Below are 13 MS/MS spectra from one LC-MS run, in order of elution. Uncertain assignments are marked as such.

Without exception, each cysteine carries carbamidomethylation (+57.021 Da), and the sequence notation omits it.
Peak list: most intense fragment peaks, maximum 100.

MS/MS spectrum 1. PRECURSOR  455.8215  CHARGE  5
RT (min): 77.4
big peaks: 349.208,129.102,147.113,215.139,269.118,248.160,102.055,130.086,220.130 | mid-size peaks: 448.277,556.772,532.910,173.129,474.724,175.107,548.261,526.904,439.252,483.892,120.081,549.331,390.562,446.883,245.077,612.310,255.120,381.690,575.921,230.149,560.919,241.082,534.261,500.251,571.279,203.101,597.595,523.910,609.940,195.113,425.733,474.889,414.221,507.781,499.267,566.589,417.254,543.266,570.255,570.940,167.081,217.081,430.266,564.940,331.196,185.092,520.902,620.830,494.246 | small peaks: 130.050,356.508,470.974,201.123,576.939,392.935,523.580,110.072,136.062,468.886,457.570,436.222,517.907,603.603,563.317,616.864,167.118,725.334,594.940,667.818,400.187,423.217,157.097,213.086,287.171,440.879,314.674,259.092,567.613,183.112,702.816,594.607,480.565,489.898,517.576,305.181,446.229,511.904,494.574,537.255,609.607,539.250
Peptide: not identified
Observed mass: 2274.071 Da

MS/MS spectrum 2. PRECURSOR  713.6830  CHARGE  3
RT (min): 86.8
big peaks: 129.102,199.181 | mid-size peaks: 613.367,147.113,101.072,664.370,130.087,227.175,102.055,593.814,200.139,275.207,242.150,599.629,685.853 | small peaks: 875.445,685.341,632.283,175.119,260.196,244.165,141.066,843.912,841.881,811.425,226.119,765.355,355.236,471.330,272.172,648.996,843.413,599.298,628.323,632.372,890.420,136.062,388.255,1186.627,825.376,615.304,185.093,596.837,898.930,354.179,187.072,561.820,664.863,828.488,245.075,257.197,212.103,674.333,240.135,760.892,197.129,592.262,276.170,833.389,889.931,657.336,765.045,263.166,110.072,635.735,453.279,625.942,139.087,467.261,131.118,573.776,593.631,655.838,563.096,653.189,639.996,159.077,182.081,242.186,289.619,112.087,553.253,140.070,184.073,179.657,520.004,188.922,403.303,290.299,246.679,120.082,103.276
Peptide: LLQTTNNS(ph)PM(ox)NSKPQQIK as its M+1 isotope
Confidence: 95%
Chemical formula: C86H149N26O33PS; Monoisotopic mass: 2137.0239 Da; Share of listed intensity explained: 54%; Bond coverage: 9 of 17; Observed mass: 2138.027 Da (M+1 peak)
Peak identities:
m/z 147.113: y1+
m/z 260.196: y2+
m/z 388.255: y3+
m/z 613.367: y5+
m/z 828.488: y7+
m/z 1186.627: y10+
m/z 593.814: y10++
m/z 841.881: y14++
m/z 227.175: b2+
m/z 355.236: b3+
m/z 129.102: y1-H2O+
m/z 130.087: y1-NH3+
m/z 242.186: y2-H2O+
m/z 561.820: y10-CH4SO++
m/z 628.323: y11-H3PO4++
m/z 685.341: y12-H3PO4++
m/z 843.413: y15-H3PO4++
m/z 199.181: a2+
m/z 354.179: int. PQQ
m/z 467.261: int. PQQI
m/z 101.072: Imm-Q
m/z 843.912: y15-H3PO4++ isotope

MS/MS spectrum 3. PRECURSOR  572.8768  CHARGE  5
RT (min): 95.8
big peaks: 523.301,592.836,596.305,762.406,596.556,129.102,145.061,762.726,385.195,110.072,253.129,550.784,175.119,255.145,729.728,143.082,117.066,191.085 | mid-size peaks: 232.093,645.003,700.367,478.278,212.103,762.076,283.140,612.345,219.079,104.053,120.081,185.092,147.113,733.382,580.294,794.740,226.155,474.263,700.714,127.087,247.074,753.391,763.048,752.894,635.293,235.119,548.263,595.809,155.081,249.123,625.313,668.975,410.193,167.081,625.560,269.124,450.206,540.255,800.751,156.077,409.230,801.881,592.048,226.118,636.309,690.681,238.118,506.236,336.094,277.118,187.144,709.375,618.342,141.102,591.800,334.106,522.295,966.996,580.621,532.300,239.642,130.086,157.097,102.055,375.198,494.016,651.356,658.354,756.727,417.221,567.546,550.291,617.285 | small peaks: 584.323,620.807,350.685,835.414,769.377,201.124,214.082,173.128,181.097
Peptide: SGSMDPSGAHPSVRQT(ph)PSRQPPLPHR as its M+1 isotope
Confidence: 40%
Competing matches: SGSMDPSGAHPS(ph)VRQTPSRQPPLPHR as its M+1 isotope (confidence 30%); SGSMDPS(ph)GAHPSVRQTPSRQPPLPHR as its M+1 isotope (confidence 15%)
Too few site-determining ions to place the modification firmly.
Observed mass: 2859.348 Da (M+1 peak)
Peak identities, taking the likeliest candidate:
m/z 175.119: y1+
m/z 409.230: y3+
m/z 592.836: y10++
m/z 966.996: y16++
m/z 645.003: y16+++
m/z 690.681: y17+++
m/z 733.382: y19+++
m/z 794.740: y21+++
m/z 145.061: b2+
m/z 232.093: b3+
m/z 584.323: y10-NH3++
m/z 214.082: b3-H2O+
m/z 117.066: a2+
m/z 104.053: Imm-M
m/z 110.072: Imm-H

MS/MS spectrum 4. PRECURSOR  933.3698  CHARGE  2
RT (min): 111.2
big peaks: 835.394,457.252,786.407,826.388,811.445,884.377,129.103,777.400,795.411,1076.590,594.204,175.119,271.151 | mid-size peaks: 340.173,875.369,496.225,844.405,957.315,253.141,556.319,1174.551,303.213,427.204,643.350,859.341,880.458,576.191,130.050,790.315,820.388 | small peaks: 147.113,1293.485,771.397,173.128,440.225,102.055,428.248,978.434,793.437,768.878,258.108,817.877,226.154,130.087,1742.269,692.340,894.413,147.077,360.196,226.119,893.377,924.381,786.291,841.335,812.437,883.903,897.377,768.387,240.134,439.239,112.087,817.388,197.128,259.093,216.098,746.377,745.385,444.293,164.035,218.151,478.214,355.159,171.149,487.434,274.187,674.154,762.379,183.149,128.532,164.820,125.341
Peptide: RNS(ph)SS(ph)PVS(ph)PASVPGQR
Confidence: 75%
Competing matches: RNSS(ph)S(ph)PVS(ph)PASVPGQR (confidence 20%)
Too few site-determining ions to place the modification firmly.
Observed mass: 1864.725 Da
Peak identities, taking the likeliest candidate:
m/z 175.119: y1+
m/z 360.196: y3+
m/z 457.252: y4+
m/z 556.319: y5+
m/z 643.350: y6+
m/z 811.445: y8+
m/z 978.434: y9+
m/z 1174.551: y11+
m/z 271.151: b2+
m/z 439.239: y4-H2O+
m/z 440.225: y4-NH3+
m/z 793.437: y8-H2O+
m/z 880.458: y9-H3PO4+
m/z 1076.590: y11-H3PO4+
m/z 253.141: b2-H2O+
m/z 340.173: b3-H3PO4+
m/z 427.204: b4-H3PO4+
m/z 594.204: b5-H3PO4+
m/z 790.315: b7-H3PO4+
m/z 957.315: b8-H3PO4+
m/z 884.377: precursor-H3PO4++
m/z 197.128: int. PV
m/z 112.087: Imm-R-NH3

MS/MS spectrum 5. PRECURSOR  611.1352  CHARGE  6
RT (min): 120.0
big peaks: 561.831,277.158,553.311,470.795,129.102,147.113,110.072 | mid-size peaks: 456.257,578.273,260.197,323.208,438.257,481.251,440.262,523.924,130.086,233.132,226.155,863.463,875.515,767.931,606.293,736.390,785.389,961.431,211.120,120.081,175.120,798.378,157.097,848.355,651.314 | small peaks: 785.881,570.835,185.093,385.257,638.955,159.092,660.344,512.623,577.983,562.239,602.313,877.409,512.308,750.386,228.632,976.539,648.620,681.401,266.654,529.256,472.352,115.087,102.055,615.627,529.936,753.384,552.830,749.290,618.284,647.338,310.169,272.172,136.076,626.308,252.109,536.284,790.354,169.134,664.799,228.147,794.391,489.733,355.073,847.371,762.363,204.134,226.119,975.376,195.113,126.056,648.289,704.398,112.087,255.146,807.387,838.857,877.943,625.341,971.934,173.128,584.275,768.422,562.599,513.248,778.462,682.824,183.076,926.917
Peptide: ARPSS(ph)PSTSWHRPASPCPSPGPGHTLPPKPPSPR as its M+1 isotope
Confidence: 50%
Competing matches: ARPS(ph)SPSTSWHRPASPCPSPGPGHTLPPKPPSPR as its M+1 isotope (confidence 20%); ARPSSPSTSWHRPAS(ph)PCPSPGPGHTLPPKPPSPR as its M+1 isotope (confidence 5%)
Too few site-determining ions to place the modification firmly.
Observed mass: 3660.768 Da (M+1 peak)
Peak identities, taking the likeliest candidate:
m/z 175.120: y1+
m/z 272.172: y2+
m/z 456.257: y4+
m/z 228.632: y4++
m/z 553.311: y5+
m/z 277.158: y5++
m/z 681.401: y6+
m/z 778.462: y7+
m/z 875.515: y8+
m/z 438.257: y8++
m/z 767.931: y15++
m/z 228.147: b2+
m/z 562.599: b15+++
m/z 971.934: b17++
m/z 648.289: b17+++
m/z 255.146: y2-NH3+
m/z 536.284: y5-NH3+
m/z 211.120: b2-NH3+
m/z 481.251: b5-H3PO4+
m/z 794.391: b15-H3PO4++
m/z 323.208: int. PPK
m/z 110.072: Imm-H
m/z 112.087: Imm-R-NH3
m/z 159.092: Imm-W
m/z 648.620: b17+++ isotope

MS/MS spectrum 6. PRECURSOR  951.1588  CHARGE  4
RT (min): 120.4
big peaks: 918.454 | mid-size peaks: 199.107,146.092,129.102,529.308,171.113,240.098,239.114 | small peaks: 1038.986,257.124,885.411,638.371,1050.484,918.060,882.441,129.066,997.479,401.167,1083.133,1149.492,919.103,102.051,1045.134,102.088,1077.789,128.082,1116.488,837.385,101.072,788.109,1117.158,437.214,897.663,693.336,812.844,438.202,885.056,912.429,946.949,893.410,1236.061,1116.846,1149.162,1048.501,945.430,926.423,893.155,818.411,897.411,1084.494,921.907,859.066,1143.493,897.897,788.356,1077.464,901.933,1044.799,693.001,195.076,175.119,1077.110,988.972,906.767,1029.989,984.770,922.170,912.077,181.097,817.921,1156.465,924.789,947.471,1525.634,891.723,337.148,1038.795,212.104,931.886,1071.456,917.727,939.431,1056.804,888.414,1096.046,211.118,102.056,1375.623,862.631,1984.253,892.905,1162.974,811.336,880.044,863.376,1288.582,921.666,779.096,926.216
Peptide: QQPTPTSDSSSDS(ph)NLT(ph)TEEDEDRPEVHKPISGR as its M+2 isotope
Confidence: 30%
Observed mass: 3800.606 Da (M+2 peak)
Peak identities:
m/z 175.119: y1+
m/z 529.308: y5+
m/z 638.371: y11++
m/z 817.921: y14++
m/z 882.441: y15++
m/z 946.949: y16++
m/z 997.479: y17++
m/z 1149.492: y30+++
m/z 257.124: b2+
m/z 1116.488: b11+
m/z 988.972: y17-NH3++
m/z 1038.986: y18-H3PO4++
m/z 1236.061: y21-H3PO4++
m/z 239.114: b2-H2O+
m/z 240.098: b2-NH3+
m/z 337.148: b3-NH3+
m/z 437.214: b4-H2O+
m/z 438.202: b4-NH3+
m/z 837.385: b8-H2O+
m/z 101.072: a1+
m/z 401.167: int. PTSD
m/z 102.056: Imm-E

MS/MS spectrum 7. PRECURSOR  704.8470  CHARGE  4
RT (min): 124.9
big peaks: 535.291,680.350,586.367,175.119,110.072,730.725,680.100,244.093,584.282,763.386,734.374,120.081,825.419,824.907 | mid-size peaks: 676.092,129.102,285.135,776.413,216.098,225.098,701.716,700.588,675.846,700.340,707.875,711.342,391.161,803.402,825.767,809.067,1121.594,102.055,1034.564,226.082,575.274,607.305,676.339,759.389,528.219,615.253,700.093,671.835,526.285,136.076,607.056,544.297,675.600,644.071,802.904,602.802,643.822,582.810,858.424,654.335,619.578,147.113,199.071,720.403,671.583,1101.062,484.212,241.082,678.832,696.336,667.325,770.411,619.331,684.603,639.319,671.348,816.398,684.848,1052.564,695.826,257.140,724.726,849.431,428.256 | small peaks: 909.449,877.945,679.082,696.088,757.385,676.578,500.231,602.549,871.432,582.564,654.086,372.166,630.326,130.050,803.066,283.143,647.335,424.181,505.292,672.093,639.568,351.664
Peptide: NEFHSPIGLTRPSPDERES(ph)PSVKR as its M+1 isotope
Confidence: 90%
Chemical formula: C117H188N37O42P; Monoisotopic mass: 2814.3450 Da; Share of listed intensity explained: 55%; Bond coverage: 7 of 23; Observed mass: 2815.359 Da (M+1 peak)
Peak identities:
m/z 175.119: y1+
m/z 586.367: y5+
m/z 584.282: y9++
m/z 1101.062: y19++
m/z 734.374: y19+++
m/z 763.386: y20+++
m/z 809.067: y21+++
m/z 607.056: y21++++
m/z 643.822: y22++++
m/z 244.093: b2+
m/z 391.161: b3+
m/z 528.219: b4+
m/z 615.253: b5+
m/z 824.907: b15++
m/z 535.291: y9-H3PO4++
m/z 575.274: y9-H2O++
m/z 684.848: y12-H3PO4++
m/z 226.082: b2-H2O+
m/z 816.398: b15-NH3++
m/z 216.098: a2+
m/z 680.100: precursor-H3PO4++++
m/z 700.093: precursor-H2O++++
m/z 700.340: precursor-NH3++++
m/z 225.098: int. HS
m/z 257.140: int. FH-CO
m/z 285.135: int. FH
m/z 372.166: int. FHS
m/z 102.055: Imm-E
m/z 110.072: Imm-H
m/z 120.081: Imm-F
m/z 607.305: y21++++ isotope
m/z 644.071: y22++++ isotope
m/z 680.350: precursor-H3PO4++++ isotope
m/z 700.588: precursor-NH3++++ isotope

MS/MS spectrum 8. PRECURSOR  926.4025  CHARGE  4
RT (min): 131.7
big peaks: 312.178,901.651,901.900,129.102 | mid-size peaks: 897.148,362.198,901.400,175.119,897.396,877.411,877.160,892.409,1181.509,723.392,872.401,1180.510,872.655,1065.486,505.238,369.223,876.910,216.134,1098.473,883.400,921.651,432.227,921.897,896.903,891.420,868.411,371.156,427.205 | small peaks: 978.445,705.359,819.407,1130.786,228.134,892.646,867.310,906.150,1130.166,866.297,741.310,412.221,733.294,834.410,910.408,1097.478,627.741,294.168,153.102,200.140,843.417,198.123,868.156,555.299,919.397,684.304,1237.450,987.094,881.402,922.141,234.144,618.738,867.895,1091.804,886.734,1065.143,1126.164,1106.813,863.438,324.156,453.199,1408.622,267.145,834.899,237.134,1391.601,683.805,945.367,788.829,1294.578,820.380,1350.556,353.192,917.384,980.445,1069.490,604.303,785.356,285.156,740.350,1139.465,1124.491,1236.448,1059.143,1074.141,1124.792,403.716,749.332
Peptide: KSSFNVS(ph)DVARPEAAGSPPEEGGCTEGT(ph)PAKDHR as its M+2 isotope
Confidence: 55%
Competing matches: KSS(ph)FNVSDVARPEAAGSPPEEGGCTEGT(ph)PAKDHR as its M+2 isotope (confidence 30%)
Too few site-determining ions to place the modification firmly.
Observed mass: 3701.581 Da (M+2 peak)
Peak identities, taking the likeliest candidate:
m/z 175.119: y1+
m/z 312.178: y2+
m/z 427.205: y3+
m/z 555.299: y4+
m/z 723.392: y6+
m/z 362.198: y6++
m/z 733.294: y13++
m/z 919.397: y26+++
m/z 216.134: b2+
m/z 945.367: b8+
m/z 749.332: b13++
m/z 820.380: b15++
m/z 892.409: b17++
m/z 294.168: y2-H2O+
m/z 353.192: y6-H2O++
m/z 403.716: y7-H3PO4++
m/z 863.438: y8-H3PO4+
m/z 684.304: y13-H3PO4++
m/z 788.829: y14-H2O++
m/z 910.408: y17-H3PO4++
m/z 198.123: b2-H2O+
m/z 285.156: b3-H2O+
m/z 432.227: b4-H2O+
m/z 1097.478: b10-H2O+
m/z 843.417: b17-H3PO4++
m/z 883.400: b17-H2O++
m/z 980.445: b19-H2O++
m/z 1069.490: b21-H3PO4++
m/z 901.400: precursor-H3PO4++++
m/z 921.651: precursor-NH3++++
m/z 324.156: int. PPE
m/z 412.221: int. PAKD
m/z 453.199: int. PPEE
m/z 901.651: precursor-H3PO4++++ isotope
m/z 901.900: precursor-H3PO4++++ 2nd isotope
m/z 921.897: precursor-NH3++++ isotope
m/z 922.141: precursor-NH3++++ 2nd isotope
m/z 1098.473: b10-H2O+ isotope

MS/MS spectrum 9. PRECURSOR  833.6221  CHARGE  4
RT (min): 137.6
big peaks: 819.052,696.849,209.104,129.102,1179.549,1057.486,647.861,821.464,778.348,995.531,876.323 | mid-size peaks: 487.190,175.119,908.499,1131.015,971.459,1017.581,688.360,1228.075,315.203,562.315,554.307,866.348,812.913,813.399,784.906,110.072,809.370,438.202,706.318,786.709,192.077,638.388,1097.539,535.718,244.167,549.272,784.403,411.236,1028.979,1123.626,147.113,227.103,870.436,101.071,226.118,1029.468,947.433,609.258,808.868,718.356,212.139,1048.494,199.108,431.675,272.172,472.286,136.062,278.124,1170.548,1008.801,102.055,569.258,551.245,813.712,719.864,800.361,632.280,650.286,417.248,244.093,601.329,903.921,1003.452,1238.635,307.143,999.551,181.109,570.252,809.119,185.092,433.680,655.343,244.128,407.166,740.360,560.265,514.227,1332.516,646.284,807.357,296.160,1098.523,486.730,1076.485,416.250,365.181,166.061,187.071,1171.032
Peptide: AHS(ph)EKDQPPFGDSDDSVEADKSSPGIHLER as its M+1 isotope
Confidence: 99%
Chemical formula: C136H209N40O56P; Monoisotopic mass: 3329.4474 Da; Share of listed intensity explained: 58%; Bond coverage: 20 of 29; Observed mass: 3330.459 Da (M+1 peak)
Peak identities:
m/z 175.119: y1+
m/z 417.248: y3+
m/z 554.307: y4+
m/z 821.464: y7+
m/z 411.236: y7++
m/z 908.499: y8+
m/z 995.531: y9+
m/z 1123.626: y10+
m/z 562.315: y10++
m/z 1238.635: y11+
m/z 655.343: y12++
m/z 719.864: y13++
m/z 812.913: y15++
m/z 870.436: y16++
m/z 971.459: y18++
m/z 1028.979: y19++
m/z 1057.486: y20++
m/z 1131.015: y21++
m/z 1179.549: y22++
m/z 786.709: y22+++
m/z 1228.075: y23++
m/z 819.052: y23+++
m/z 209.104: b2+
m/z 876.323: b7+
m/z 487.190: b8++
m/z 535.718: b9++
m/z 609.258: b10++
m/z 1332.516: b25++
m/z 1048.494: y20-H2O++
m/z 1170.548: y22-H2O++
m/z 1171.032: y22-NH3++
m/z 278.124: b3-H3PO4+
m/z 407.166: b4-H3PO4+
m/z 650.286: b6-H3PO4+
m/z 778.348: b7-H3PO4+
m/z 438.202: b8-H3PO4++
m/z 486.730: b9-H3PO4++
m/z 560.265: b10-H3PO4++
m/z 646.284: b12-H3PO4++
m/z 181.109: a2+
m/z 808.868: precursor-H3PO4++++
m/z 185.092: int. SP
m/z 187.071: int. AD
m/z 226.118: int. QP
m/z 244.093: int. DQ
m/z 244.128: int. KD
m/z 514.227: int. PPFGD
m/z 101.071: Imm-Q
m/z 102.055: Imm-E
m/z 110.072: Imm-H
m/z 809.119: precursor-H3PO4++++ isotope
m/z 809.370: precursor-H3PO4++++ 2nd isotope

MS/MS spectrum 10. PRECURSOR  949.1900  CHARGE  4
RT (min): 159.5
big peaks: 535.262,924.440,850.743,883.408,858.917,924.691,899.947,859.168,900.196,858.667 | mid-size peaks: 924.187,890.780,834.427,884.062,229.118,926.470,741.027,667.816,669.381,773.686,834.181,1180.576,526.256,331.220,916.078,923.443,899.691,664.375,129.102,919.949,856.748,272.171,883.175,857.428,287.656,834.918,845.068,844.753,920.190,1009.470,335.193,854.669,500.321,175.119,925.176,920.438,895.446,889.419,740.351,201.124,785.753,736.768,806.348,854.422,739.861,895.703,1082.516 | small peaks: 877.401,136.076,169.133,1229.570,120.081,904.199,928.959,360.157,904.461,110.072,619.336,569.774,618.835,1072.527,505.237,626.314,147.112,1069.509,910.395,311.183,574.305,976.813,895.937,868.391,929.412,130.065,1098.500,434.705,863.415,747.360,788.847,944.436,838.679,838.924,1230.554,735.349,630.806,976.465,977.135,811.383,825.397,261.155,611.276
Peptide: FDPLLRDS(ph)PGRPVPVATETSSMHGANET(ph)PSGRPR as its M+2 isotope
Confidence: 80%
Competing matches: FDPLLRDS(ph)PGRPVPVATETSS(ph)MHGANETPSGRPR as its M+2 isotope (confidence 5%)
Too few site-determining ions to place the modification firmly.
Observed mass: 3792.731 Da (M+2 peak)
Peak identities, taking the likeliest candidate:
m/z 175.119: y1+
m/z 272.171: y2+
m/z 669.381: y6+
m/z 335.193: y6++
m/z 611.276: y11++
m/z 788.847: y14++
m/z 1229.570: y23++
m/z 923.443: y26+++
m/z 883.175: y32++++
m/z 360.157: b3+
m/z 667.816: b11++
m/z 630.806: y12-H3PO4++
m/z 739.861: y14-H3PO4++
m/z 1082.516: y21-H3PO4++
m/z 1180.576: y23-H3PO4++
m/z 926.470: b8-H3PO4+
m/z 618.835: b11-H3PO4++
m/z 924.187: precursor-H3PO4++++
m/z 944.436: precursor-NH3++++
m/z 110.072: Imm-H
m/z 120.081: Imm-F
m/z 619.336: b11-H3PO4++ isotope
m/z 924.440: precursor-H3PO4++++ isotope
m/z 924.691: precursor-H3PO4++++ 2nd isotope

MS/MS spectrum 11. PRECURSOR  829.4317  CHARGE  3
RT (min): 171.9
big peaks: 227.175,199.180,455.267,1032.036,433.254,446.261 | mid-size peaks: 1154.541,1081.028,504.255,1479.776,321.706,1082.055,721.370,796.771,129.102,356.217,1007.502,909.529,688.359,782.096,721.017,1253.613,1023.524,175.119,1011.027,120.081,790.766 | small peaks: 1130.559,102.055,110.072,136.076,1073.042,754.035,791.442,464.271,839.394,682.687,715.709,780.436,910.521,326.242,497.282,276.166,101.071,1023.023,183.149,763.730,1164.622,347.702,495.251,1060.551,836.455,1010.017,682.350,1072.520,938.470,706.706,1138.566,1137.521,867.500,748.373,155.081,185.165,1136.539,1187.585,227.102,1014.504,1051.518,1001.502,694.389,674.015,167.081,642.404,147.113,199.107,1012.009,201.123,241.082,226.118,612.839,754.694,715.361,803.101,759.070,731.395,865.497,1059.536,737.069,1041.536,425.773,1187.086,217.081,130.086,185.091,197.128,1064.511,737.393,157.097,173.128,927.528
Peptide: IIVPLNN(deam)RENISDPTS(ph)PLRTR
Confidence: 50%
Competing matches: IIVPLNNREN(deam)ISDPTS(ph)PLRTR (confidence 25%); IIVPLN(deam)NRENISDPTS(ph)PLRTR (confidence 15%)
Observed mass: 2485.273 Da
Peak identities, taking the likeliest candidate:
m/z 175.119: y1+
m/z 276.166: y2+
m/z 642.404: y5+
m/z 321.706: y5++
m/z 1007.502: y8+
m/z 504.255: y8++
m/z 1081.028: y18++
m/z 721.017: y18+++
m/z 1130.559: y19++
m/z 754.035: y19+++
m/z 1187.086: y20++
m/z 227.175: b2+
m/z 326.242: b3+
m/z 1164.622: b10+
m/z 1479.776: b13+
m/z 356.217: y6-H3PO4++
m/z 909.529: y8-H3PO4+
m/z 455.267: y8-H3PO4++
m/z 495.251: y8-H2O++
m/z 612.839: y11-H3PO4++
m/z 1032.036: y18-H3PO4++
m/z 1072.520: y18-NH3++
m/z 731.395: b13-H2O++
m/z 199.180: a2+
m/z 796.771: precursor-H3PO4+++
m/z 173.128: int. IS-CO
m/z 197.128: int. VP
m/z 199.107: int. PT
m/z 201.123: int. IS
m/z 102.055: Imm-E
m/z 1187.585: y20++ isotope

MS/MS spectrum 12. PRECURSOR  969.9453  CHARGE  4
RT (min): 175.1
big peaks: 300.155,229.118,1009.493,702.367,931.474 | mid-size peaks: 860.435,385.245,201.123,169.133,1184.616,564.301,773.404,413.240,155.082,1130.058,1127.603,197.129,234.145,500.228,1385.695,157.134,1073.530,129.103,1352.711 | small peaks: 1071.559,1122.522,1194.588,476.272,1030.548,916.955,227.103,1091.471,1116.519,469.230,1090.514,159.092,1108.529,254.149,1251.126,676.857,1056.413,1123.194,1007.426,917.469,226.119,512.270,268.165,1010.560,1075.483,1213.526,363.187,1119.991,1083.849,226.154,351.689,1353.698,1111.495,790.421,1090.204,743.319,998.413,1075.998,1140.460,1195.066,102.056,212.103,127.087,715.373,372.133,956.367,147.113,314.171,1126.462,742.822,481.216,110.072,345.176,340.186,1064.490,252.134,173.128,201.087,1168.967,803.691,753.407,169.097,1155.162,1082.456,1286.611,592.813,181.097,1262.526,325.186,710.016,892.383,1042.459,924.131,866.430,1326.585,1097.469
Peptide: VEAIPNCKS(ph)EEETS(ph)PLVTHQNPAGPVASAPELESK as its M+1 isotope
Confidence: 60%
Competing matches: VEAIPNCKSEEET(ph)S(ph)PLVTHQNPAGPVASAPELESK as its M+1 isotope (confidence 25%); VEAIPNCKS(ph)EEET(ph)SPLVTHQNPAGPVASAPELESK as its M+1 isotope (confidence 10%)
Too few site-determining ions to place the modification firmly.
Observed mass: 3875.752 Da (M+1 peak)
Peak identities, taking the likeliest candidate:
m/z 147.113: y1+
m/z 234.145: y2+
m/z 363.187: y3+
m/z 476.272: y4+
m/z 702.367: y6+
m/z 351.689: y6++
m/z 773.404: y7+
m/z 860.435: y8+
m/z 931.474: y9+
m/z 1030.548: y10+
m/z 1127.603: y11+
m/z 564.301: y11++
m/z 1184.616: y12+
m/z 592.813: y12++
m/z 1352.711: y14+
m/z 676.857: y14++
m/z 866.430: y17++
m/z 916.955: y18++
m/z 1071.559: y21++
m/z 229.118: b2+
m/z 300.155: b3+
m/z 413.240: b4+
m/z 1262.526: b21++
m/z 129.103: y1-H2O+
m/z 345.176: y3-H2O+
m/z 201.123: a2+
m/z 385.245: a4+
m/z 127.087: int. GP-CO
m/z 155.082: int. GP
m/z 169.097: int. PA
m/z 169.133: int. PV-CO
m/z 197.129: int. PV
m/z 201.087: int. EA
m/z 212.103: int. PN
m/z 226.119: int. PAG
m/z 227.103: int. PE
m/z 254.149: int. GPV
m/z 268.165: int. PVA
m/z 314.171: int. EAI
m/z 325.186: int. IPN
m/z 340.186: int. PEL
m/z 372.133: int. PNC
m/z 469.230: int. PELE
m/z 481.216: int. THQN
m/z 500.228: int. PNCK
m/z 102.056: Imm-E
m/z 110.072: Imm-H

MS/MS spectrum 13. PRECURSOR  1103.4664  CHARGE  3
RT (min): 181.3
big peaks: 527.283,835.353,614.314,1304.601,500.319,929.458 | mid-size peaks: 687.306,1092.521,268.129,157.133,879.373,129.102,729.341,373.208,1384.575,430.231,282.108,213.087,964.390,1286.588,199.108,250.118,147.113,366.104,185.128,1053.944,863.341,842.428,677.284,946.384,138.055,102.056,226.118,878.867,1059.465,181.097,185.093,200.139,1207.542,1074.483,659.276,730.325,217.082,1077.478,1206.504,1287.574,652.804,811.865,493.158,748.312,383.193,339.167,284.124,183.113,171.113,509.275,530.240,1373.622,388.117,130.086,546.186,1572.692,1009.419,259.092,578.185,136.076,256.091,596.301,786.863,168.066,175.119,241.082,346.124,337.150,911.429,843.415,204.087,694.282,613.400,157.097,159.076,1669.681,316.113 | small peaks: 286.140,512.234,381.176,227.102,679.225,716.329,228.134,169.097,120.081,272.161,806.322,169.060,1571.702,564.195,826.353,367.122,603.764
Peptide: ALSEEM(ox)ADTLEEGSASPTS(ph)PDYSLDSPGPEK as its M+2 isotope
Confidence: 95%
Chemical formula: C134H209N32O61PS; Monoisotopic mass: 3305.3694 Da; Share of listed intensity explained: 72%; Bond coverage: 21 of 30; Observed mass: 3307.377 Da (M+2 peak)
Peak identities:
m/z 147.113: y1+
m/z 373.208: y3+
m/z 430.231: y4+
m/z 527.283: y5+
m/z 614.314: y6+
m/z 729.341: y7+
m/z 842.428: y8+
m/z 929.458: y9+
m/z 1092.521: y10+
m/z 1207.542: y11+
m/z 1304.601: y12+
m/z 652.804: y12++
m/z 1669.681: y15+
m/z 835.353: y15++
m/z 878.867: y16++
m/z 185.128: b2+
m/z 272.161: b3+
m/z 530.240: b5+
m/z 677.284: b6+
m/z 748.312: b7+
m/z 863.341: b8+
m/z 964.390: b9+
m/z 1077.478: b10+
m/z 129.102: y1-H2O+
m/z 130.086: y1-NH3+
m/z 509.275: y5-H2O+
m/z 596.301: y6-H2O+
m/z 1286.588: y12-H2O+
m/z 1287.574: y12-NH3+
m/z 1373.622: y13-H3PO4+
m/z 687.306: y13-H3PO4++
m/z 826.353: y15-H2O++
m/z 383.193: b4-H2O+
m/z 512.234: b5-H2O+
m/z 659.276: b6-H2O+
m/z 946.384: b9-H2O+
m/z 1059.465: b10-H2O+
m/z 157.133: a2+
m/z 157.097: int. SP-CO
m/z 159.076: int. SA
m/z 171.113: int. PT-CO
m/z 181.097: int. PT-H2O
m/z 185.093: int. SP
m/z 199.108: int. PT
m/z 213.087: int. PD
m/z 217.082: int. SE
m/z 227.102: int. PE
m/z 241.082: int. EE-H2O
m/z 259.092: int. EE
m/z 268.129: int. SPT-H2O
m/z 284.124: int. GPE
m/z 286.140: int. SPT
m/z 316.113: int. EEG
m/z 339.167: int. SPGP
m/z 346.124: int. SEE
m/z 366.104: int. PTS(ph)
m/z 381.176: int. PGPE
m/z 493.158: int. SEEM(ox)
m/z 578.185: int. PTS(ph)PD
m/z 102.056: Imm-E
m/z 136.076: Imm-Y
m/z 879.373: y16++ isotope

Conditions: This one is from Homo sapiens. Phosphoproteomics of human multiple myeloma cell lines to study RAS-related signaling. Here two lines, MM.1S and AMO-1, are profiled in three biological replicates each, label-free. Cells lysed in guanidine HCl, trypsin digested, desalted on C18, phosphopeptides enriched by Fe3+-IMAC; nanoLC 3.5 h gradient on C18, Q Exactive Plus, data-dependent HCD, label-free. The sample: health: multiple myeloma; strain: MM.1S; extract: phosphopeptide enrichment (Fe3+-IMAC). Digestion enzyme: trypsin. The measurements used Q Exactive Plus as the mass spectrometer and HCD for fragmentation.